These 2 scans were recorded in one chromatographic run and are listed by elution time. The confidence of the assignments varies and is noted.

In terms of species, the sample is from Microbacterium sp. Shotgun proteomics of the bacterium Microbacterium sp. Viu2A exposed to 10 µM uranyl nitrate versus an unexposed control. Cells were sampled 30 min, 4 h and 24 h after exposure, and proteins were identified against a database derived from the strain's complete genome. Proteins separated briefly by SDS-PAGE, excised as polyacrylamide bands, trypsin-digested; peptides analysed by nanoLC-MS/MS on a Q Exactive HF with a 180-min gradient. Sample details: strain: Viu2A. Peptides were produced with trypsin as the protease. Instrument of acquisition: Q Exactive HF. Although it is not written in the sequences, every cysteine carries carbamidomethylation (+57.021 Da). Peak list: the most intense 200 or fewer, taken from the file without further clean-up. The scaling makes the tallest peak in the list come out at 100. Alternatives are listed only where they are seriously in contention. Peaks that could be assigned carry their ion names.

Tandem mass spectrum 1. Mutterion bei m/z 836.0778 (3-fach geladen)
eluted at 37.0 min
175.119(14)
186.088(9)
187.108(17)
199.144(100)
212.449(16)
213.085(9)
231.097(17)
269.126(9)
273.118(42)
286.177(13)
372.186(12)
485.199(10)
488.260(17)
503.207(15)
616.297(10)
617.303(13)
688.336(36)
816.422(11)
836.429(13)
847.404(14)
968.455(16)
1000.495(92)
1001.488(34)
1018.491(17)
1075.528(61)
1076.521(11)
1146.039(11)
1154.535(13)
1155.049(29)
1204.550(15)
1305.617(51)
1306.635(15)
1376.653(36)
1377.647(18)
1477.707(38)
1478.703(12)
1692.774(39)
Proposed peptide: no reliable match

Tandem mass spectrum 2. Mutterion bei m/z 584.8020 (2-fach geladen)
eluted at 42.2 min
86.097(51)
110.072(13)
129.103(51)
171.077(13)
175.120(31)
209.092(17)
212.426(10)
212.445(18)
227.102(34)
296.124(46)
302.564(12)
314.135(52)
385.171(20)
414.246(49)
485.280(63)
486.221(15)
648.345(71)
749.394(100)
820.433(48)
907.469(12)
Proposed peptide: no peptide assigned